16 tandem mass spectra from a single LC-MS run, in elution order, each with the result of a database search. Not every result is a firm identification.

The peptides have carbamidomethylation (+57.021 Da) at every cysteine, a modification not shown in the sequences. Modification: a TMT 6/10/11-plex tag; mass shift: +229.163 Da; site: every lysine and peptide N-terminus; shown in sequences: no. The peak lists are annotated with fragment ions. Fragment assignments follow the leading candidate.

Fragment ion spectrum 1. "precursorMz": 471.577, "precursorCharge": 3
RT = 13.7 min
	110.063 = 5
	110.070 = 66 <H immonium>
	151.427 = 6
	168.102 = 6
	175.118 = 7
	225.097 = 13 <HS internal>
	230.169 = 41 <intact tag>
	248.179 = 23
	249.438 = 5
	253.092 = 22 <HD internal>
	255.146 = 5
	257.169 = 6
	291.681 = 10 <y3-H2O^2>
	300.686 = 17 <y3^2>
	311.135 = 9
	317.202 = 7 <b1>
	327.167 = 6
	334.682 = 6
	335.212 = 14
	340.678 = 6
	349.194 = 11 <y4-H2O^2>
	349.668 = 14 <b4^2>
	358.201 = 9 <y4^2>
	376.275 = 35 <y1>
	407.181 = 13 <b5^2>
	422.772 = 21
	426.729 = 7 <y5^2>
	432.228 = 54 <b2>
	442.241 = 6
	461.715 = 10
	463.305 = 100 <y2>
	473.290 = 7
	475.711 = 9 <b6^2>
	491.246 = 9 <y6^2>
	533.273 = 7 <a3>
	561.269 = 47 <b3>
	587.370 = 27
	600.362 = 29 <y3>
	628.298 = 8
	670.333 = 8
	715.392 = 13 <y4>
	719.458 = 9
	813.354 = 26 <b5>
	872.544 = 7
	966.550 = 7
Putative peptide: SN[+0.9840]EHDHSK, probability 99%
Molecular formula: C53[13C]8H95N15[15N]2O21
Bond coverage: 7 of 7
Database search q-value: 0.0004

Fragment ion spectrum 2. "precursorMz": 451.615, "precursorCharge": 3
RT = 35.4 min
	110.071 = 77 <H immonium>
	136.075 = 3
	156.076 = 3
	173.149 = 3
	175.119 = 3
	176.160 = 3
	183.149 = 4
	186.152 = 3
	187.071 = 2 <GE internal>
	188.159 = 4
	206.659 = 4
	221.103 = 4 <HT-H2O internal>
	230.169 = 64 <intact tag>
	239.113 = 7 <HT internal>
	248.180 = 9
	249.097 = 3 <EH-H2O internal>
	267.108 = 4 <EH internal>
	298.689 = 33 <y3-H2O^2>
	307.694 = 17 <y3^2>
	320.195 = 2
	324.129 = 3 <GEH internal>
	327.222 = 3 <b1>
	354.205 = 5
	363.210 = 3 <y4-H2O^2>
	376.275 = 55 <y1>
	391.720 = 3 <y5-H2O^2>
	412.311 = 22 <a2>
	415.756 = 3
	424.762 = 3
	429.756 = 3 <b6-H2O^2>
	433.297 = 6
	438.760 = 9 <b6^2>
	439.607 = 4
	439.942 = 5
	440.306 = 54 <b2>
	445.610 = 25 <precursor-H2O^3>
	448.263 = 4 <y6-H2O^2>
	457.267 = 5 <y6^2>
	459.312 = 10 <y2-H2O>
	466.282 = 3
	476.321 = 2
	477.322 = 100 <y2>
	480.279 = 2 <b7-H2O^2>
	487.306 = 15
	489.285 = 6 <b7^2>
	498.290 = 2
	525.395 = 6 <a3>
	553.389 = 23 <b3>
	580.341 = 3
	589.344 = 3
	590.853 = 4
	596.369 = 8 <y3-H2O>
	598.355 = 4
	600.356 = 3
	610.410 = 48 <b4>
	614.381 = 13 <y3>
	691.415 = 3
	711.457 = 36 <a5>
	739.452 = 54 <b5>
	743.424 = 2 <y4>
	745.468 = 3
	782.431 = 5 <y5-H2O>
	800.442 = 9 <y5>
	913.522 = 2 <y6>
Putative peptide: PILGEHTK, probability 99%
Molecular formula: C56[13C]8H107N13[15N]2O16
Bond coverage: 7 of 7
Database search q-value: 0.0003

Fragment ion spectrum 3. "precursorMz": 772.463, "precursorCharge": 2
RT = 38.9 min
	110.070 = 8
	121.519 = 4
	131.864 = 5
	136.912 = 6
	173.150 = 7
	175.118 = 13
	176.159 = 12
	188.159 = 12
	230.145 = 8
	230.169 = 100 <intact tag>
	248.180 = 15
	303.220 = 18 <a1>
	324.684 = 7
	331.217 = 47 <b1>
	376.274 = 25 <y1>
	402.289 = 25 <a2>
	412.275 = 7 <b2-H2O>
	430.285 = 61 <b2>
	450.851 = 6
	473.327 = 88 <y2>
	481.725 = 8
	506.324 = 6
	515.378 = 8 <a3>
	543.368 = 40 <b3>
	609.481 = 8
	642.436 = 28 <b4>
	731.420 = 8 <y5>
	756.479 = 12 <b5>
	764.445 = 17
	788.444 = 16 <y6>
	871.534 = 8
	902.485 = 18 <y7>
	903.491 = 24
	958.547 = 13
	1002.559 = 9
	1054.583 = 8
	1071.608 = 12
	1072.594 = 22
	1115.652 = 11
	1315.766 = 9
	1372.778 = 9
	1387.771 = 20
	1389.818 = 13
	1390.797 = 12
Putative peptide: TVLVNGGSNPK, probability 99%
Molecular formula: C62[13C]8H120N16[15N]2O20
Bond coverage: 8 of 10
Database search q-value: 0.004

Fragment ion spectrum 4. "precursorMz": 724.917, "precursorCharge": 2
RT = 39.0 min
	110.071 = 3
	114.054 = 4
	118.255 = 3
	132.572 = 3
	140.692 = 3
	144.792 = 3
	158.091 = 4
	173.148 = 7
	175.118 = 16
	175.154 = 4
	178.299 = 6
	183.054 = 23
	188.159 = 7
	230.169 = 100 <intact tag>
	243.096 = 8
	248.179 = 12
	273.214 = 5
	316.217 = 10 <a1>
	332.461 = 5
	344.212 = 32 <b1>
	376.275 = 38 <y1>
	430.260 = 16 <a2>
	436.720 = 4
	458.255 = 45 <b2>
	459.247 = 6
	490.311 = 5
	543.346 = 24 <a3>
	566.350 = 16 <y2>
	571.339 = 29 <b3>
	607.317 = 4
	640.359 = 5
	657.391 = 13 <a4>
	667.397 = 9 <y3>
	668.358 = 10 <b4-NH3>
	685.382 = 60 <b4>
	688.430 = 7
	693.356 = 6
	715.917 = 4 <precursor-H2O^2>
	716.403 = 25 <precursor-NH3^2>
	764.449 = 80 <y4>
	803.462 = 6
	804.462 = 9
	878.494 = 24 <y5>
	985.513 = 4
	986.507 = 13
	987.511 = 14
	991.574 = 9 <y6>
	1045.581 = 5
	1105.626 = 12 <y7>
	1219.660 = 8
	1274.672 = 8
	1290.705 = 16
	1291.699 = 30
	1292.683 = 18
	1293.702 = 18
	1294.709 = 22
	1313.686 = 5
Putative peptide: NNLNPTW[+3.9949]K, probability 90%
Molecular formula: C59[13C]8H107N15[15N]2O18
Bond coverage: 7 of 7
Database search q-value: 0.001

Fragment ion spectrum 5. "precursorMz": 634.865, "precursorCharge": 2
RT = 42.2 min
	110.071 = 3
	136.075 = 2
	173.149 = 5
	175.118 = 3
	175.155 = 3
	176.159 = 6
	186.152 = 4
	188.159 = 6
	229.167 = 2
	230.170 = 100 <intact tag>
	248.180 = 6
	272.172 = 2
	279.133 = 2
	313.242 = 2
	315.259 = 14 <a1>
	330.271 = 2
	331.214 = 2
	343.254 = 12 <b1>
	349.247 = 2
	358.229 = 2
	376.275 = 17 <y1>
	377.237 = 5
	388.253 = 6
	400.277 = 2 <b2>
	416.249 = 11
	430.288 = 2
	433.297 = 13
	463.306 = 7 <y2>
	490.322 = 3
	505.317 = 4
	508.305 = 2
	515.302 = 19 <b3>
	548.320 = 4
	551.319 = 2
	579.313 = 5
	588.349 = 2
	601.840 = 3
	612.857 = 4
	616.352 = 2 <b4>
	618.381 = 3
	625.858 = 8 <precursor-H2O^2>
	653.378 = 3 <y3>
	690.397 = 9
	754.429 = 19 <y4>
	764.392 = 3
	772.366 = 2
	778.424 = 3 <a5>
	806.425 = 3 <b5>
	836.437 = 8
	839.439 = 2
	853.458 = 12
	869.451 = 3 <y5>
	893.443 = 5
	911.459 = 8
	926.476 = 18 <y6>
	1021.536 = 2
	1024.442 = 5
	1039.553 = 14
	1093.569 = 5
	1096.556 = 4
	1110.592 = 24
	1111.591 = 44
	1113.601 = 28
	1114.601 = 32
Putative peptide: IGDTW[+3.9949]SK, probability 90%
Molecular formula: C51[13C]8H95N11[15N]2O17
Bond coverage: 6 of 6
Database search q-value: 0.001

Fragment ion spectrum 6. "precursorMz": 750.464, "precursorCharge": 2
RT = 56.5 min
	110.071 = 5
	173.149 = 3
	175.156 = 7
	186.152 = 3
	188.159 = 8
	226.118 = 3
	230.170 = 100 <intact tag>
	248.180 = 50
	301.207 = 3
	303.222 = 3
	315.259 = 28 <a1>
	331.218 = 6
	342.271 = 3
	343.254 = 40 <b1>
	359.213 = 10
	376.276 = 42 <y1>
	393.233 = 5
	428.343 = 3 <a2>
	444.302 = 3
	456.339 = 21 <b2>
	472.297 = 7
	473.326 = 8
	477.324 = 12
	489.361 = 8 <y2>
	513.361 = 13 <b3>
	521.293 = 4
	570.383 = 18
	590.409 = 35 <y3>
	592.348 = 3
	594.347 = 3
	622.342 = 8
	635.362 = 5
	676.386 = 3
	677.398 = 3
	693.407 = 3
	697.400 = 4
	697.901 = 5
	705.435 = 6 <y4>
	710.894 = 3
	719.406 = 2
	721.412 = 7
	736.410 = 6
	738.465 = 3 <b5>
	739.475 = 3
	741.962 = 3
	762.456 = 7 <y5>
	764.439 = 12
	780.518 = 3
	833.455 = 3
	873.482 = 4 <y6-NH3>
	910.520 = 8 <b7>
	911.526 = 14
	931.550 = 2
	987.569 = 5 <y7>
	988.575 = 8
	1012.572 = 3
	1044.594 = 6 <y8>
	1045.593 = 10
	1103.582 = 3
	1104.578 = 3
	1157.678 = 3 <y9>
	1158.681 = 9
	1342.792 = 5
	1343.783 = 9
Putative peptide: ILGPQGN[+0.9840]TIK, probability 99%
Molecular formula: C62[13C]8H120N14[15N]2O19
Bond coverage: 8 of 9
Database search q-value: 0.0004

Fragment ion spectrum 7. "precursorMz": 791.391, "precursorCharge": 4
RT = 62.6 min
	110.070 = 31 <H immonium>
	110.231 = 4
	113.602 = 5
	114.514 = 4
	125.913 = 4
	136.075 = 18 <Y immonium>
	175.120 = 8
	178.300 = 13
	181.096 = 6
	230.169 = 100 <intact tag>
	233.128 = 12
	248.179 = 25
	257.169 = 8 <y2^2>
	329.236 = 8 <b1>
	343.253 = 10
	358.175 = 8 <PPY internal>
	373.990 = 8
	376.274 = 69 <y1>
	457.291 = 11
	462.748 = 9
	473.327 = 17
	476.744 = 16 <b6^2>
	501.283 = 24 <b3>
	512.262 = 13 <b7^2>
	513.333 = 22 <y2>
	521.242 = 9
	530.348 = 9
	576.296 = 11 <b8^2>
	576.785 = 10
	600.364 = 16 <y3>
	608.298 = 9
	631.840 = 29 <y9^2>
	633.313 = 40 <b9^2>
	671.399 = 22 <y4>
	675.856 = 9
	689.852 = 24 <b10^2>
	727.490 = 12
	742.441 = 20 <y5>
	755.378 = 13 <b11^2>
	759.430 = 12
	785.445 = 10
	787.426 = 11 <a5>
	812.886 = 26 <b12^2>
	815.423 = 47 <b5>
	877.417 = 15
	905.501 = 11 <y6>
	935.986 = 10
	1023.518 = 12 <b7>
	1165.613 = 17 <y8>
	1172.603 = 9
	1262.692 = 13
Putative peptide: VGDWQHAQNIMDQM[+15.9949]PPYYAASHK as its M+1 isotope, probability 95%
Molecular formula: C135[13C]8H211N35[15N]2O40S2
Bond coverage: 18 of 22
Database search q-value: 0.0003
Organism: Mus musculus

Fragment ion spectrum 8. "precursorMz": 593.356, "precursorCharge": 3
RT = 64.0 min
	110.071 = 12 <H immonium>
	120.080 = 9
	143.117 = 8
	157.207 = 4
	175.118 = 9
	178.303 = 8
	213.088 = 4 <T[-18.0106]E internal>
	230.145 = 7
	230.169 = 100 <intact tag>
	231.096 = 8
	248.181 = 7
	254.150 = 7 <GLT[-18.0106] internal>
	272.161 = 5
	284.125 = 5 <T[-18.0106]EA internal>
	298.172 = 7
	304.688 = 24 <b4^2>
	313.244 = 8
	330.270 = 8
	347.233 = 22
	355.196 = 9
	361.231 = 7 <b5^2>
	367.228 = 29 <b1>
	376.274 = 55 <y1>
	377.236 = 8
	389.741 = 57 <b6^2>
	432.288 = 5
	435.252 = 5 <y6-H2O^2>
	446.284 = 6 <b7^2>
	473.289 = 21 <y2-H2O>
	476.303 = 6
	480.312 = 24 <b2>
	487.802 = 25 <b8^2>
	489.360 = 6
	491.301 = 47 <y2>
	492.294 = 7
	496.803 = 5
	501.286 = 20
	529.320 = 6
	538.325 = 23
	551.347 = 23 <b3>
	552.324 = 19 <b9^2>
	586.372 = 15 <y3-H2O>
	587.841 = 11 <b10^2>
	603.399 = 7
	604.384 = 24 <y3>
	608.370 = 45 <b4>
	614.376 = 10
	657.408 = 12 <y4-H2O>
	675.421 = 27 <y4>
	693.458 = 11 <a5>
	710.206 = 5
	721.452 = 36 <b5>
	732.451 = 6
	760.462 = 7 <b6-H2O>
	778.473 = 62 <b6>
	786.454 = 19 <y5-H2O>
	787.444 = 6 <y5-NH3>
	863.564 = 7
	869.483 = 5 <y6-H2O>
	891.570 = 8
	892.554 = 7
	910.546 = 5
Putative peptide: HLAGLGLT[-18.0106]EAIDK, probability 70% / HLAGLGLTE[-18.0106]AIDK, probability 20%

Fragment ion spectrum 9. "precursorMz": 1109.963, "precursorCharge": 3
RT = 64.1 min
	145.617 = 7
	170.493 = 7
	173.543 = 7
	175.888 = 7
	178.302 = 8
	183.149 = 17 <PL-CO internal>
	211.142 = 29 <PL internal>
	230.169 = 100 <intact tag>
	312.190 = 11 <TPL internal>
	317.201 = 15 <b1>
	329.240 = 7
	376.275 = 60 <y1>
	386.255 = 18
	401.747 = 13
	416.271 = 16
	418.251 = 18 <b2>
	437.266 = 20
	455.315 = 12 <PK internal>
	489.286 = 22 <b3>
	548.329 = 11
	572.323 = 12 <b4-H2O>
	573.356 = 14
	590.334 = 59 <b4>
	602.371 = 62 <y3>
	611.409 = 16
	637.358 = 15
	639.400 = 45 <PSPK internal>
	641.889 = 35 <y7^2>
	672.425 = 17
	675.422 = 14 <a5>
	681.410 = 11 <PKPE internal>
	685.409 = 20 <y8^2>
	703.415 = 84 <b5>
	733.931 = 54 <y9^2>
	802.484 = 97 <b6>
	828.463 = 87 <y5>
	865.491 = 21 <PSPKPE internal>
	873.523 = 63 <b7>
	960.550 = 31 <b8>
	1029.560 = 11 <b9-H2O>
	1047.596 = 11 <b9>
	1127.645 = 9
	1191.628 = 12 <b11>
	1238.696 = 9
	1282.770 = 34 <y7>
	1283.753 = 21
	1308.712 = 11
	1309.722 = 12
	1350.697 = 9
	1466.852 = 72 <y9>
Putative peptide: STATLVASSGSGTSTPLIPSPKPEPEK as its M+1 isotope, probability 99%
Molecular formula: C138[13C]12H251N32[15N]3O48
Bond coverage: 16 of 26
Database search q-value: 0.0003
Organism: Mus musculus

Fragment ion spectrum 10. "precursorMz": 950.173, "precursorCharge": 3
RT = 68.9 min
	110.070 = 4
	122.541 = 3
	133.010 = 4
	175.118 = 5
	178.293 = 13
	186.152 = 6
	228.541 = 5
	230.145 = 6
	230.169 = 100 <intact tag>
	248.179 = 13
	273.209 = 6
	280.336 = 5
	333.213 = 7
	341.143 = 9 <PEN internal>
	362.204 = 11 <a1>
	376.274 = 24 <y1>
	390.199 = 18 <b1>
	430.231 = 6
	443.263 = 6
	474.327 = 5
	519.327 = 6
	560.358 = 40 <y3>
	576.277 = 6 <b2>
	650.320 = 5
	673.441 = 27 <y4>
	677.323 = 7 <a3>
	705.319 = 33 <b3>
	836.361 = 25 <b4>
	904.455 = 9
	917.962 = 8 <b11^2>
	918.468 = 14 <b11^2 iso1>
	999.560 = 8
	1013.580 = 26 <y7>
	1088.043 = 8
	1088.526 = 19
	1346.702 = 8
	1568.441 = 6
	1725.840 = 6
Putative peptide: CWEMPENLSTKPQDLPSK as its M+1 isotope, probability 90%
Molecular formula: C117[13C]12H206N27[15N]3O37S2
Bond coverage: 8 of 17
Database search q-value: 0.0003

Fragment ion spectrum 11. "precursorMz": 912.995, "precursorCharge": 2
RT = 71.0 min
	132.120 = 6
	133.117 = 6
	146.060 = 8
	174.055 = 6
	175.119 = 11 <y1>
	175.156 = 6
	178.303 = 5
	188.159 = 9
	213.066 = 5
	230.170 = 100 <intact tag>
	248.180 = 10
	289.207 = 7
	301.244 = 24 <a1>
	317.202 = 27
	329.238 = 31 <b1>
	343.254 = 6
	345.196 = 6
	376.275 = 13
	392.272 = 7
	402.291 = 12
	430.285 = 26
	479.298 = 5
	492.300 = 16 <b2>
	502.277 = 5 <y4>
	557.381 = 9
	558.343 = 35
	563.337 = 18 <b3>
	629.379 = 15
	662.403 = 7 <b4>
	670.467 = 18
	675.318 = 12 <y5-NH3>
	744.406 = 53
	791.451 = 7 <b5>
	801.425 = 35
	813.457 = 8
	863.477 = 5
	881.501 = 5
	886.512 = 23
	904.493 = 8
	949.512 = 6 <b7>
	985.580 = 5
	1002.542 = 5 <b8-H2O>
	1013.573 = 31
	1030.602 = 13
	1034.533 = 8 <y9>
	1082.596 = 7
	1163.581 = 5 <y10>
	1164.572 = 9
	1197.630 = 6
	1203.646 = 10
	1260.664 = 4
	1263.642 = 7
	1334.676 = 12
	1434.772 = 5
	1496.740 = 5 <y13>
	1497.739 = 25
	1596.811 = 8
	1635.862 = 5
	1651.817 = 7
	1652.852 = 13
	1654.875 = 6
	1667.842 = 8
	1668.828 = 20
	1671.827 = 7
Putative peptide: VYAVEASAIW[+3.9949]QQAR, probability 90%
Molecular formula: C79[13C]4H130N21[15N]O24
Bond coverage: 8 of 13
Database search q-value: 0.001

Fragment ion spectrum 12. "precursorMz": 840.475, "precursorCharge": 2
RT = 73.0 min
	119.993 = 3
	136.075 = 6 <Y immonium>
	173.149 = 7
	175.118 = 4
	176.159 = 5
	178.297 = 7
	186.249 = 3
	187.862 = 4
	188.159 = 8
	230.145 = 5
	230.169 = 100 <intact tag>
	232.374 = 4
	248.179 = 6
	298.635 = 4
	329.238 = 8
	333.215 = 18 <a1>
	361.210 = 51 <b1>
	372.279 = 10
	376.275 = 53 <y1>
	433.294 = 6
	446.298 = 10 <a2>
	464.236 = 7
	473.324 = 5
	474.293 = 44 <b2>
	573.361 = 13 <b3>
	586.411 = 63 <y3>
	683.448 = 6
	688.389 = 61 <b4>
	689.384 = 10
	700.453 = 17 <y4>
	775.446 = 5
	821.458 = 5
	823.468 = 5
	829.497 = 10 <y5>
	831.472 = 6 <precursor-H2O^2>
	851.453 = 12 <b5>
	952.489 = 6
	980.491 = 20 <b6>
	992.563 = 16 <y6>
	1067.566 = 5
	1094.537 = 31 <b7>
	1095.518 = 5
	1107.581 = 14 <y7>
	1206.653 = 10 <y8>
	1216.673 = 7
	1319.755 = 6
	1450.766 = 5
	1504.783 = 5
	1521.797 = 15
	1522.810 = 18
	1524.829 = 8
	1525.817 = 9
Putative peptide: MIVDYENPLK, probability 99%
Molecular formula: C71[13C]8H128N14[15N]2O21S
Bond coverage: 8 of 9
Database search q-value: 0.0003

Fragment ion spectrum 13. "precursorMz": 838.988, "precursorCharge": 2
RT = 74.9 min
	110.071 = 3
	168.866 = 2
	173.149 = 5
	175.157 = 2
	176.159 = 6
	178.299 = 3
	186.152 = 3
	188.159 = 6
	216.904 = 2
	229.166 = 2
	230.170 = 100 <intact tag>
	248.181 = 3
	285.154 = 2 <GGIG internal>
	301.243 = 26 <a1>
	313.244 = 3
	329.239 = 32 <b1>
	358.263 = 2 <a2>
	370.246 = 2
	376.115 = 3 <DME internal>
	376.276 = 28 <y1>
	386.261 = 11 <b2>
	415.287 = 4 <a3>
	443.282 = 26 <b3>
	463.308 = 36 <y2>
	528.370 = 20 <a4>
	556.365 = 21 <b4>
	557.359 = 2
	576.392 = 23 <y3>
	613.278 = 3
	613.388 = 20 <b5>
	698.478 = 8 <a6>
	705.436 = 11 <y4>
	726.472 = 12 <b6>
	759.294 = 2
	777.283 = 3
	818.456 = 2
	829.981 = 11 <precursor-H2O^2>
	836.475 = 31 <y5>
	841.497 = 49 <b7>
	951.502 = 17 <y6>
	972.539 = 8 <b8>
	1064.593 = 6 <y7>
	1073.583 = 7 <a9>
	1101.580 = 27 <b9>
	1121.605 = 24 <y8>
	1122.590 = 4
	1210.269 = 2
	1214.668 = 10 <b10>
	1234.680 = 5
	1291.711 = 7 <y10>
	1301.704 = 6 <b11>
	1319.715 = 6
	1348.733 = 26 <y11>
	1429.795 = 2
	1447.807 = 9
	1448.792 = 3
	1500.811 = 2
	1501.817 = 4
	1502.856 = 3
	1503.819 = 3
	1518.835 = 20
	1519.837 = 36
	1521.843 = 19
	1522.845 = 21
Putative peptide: VGGIGIDMEISK, probability 99%
Molecular formula: C68[13C]8H131N15[15N]2O22S
Bond coverage: 11 of 11
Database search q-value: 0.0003
Organism: Mus musculus

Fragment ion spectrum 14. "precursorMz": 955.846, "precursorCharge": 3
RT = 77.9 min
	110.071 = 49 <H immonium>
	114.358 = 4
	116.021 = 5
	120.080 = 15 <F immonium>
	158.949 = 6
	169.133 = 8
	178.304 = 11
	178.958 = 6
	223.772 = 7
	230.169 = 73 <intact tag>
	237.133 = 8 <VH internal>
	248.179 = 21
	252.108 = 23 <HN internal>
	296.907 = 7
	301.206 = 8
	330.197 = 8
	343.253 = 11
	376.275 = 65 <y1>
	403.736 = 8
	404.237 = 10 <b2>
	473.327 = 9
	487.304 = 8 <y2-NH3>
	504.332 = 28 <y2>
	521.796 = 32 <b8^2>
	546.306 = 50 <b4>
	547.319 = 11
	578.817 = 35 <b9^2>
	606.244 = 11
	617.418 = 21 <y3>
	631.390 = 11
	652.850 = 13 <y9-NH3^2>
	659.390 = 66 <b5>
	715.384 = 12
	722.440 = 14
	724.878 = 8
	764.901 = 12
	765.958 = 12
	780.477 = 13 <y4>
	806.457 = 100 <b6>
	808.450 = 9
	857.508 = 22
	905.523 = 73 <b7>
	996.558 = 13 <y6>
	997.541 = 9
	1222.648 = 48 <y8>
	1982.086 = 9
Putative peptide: SSAAIFVHNFSGPVPESEYLQK, probability 99%
Molecular formula: C126[13C]8H203N29[15N]2O38
Bond coverage: 13 of 21
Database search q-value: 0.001
Organism: Mus musculus

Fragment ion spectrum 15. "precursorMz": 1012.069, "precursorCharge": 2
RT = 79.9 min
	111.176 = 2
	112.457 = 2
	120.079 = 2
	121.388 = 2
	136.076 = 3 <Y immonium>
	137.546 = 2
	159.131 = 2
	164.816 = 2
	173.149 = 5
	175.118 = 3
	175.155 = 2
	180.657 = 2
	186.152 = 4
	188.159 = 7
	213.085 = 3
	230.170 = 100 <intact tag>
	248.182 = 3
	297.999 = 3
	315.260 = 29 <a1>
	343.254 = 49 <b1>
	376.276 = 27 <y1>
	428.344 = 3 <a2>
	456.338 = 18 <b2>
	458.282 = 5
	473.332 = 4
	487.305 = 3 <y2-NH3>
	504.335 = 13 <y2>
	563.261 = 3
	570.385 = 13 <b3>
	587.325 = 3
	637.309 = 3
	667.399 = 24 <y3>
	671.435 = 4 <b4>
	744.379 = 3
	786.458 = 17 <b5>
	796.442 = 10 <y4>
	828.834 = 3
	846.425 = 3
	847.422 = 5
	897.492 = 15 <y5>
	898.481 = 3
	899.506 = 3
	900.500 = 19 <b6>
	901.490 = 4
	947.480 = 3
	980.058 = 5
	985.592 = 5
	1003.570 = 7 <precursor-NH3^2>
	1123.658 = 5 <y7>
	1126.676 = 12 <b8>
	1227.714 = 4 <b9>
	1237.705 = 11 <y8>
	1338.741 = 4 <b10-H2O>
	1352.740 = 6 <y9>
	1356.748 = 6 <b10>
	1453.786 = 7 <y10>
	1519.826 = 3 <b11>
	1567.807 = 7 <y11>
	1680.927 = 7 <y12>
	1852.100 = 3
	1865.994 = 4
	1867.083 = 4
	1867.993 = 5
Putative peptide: IINTDNLLTEYQK, probability 90%
Molecular formula: C85[13C]8H153N19[15N]2O28
Bond coverage: 11 of 12
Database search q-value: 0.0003

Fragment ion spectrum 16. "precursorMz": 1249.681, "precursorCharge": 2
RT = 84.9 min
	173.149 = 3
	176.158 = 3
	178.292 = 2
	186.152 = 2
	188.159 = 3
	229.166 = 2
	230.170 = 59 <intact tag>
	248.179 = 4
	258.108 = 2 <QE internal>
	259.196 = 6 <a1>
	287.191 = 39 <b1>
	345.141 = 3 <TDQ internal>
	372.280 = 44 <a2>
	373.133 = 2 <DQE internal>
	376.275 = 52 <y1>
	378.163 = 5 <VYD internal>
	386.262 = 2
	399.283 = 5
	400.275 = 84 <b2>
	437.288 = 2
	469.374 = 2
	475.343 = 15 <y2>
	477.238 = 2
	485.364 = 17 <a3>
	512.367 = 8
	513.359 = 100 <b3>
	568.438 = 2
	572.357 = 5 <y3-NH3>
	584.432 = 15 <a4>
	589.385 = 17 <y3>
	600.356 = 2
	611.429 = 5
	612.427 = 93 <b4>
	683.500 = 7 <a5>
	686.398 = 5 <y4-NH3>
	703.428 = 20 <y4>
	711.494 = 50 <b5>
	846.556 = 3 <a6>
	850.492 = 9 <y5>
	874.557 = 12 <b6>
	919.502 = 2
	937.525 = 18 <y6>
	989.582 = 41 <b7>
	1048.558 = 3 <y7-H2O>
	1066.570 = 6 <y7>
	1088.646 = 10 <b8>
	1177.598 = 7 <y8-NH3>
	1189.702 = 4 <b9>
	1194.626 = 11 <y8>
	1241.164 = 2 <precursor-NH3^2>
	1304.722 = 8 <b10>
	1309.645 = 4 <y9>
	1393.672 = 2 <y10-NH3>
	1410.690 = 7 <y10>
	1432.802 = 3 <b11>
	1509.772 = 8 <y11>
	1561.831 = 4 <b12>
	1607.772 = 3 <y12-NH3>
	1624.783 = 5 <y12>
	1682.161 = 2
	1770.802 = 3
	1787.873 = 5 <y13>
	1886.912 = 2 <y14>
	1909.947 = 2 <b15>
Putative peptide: GIIVVYDVTDQESFNNVK, probability 99%
Molecular formula: C107[13C]8H182N24[15N]2O35
Bond coverage: 17 of 17
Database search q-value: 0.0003

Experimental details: The study's record names Homo sapiens and Mus musculus. Experimental condition: method: TMT isobaric labelling, high pH reversed-phase fractionation, nanoLC-MS/MS DDA; fraction: fraction 3. Digestion protease: trypsin. Fragmented by HCD.